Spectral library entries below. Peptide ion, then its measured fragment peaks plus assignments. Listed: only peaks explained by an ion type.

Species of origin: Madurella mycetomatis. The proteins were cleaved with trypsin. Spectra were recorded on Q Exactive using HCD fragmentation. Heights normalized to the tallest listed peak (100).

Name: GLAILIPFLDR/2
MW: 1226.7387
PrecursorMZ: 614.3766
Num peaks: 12
143.118 28 a(2)
171.112 66 b(2)
175.119 36 y(1)
217.134 16 PF-28 internal
242.150 82 b(3)
245.128 36 PF internal
327.240 24 a(4)
355.235 44 b(4)
630.320 26 y(5)-17
647.352 100 y(5)
760.434 62 y(6)
873.515 75 y(7)
Assignment confidence: almost certain

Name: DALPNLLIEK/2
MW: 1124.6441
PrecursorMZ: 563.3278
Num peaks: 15
147.113 18 y(1)
159.077 55 a(2)
187.072 57 b(2)
258.144 13 y(2)-18
276.155 20 y(2)
325.186 100 LPN internal
341.218 8 NLL internal
389.239 27 y(3)
413.751 7 y(7)^2+
438.271 61 LPNL internal
502.325 14 y(4)
551.351 11 PNLLI internal
615.410 11 y(5)
729.450 27 y(6)
826.502 52 y(7)
Assignment confidence: almost certain

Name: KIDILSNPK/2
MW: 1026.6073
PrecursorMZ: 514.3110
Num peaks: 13
147.113 30 y(1)
226.154 21 y(2)-18
244.165 100 y(2)
340.188 14 b(3)-17
341.182 20 y(3)-17
342.204 28 IDI internal
358.210 25 y(3)
428.213 17 y(4)-17
445.239 29 y(4)
558.321 24 y(5)
671.411 22 y(6)
786.437 66 y(7)
899.515 26 y(8)
Assignment confidence: almost certain

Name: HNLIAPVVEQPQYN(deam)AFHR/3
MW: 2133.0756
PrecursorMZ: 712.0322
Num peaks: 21
141.102 10 AP-28 internal
169.098 13 AP internal
169.134 22 PV-28 internal
175.119 35 y(1)
197.128 23 PV internal
201.123 17 VE-28 internal
226.119 40 QP internal
229.117 22 VE internal
252.109 53 b(2)
347.183 42 b(3)-18
365.193 39 b(3)
442.217 21 y(3)-17
478.279 39 b(4)
530.284 99 y(4)
549.315 100 b(5)
628.286 17 y(5)-17
645.312 44 y(5)
745.432 58 b(7)
808.374 31 y(6)
919.408 19 y(7)-17
1033.478 94 y(8)
Assignment confidence: almost certain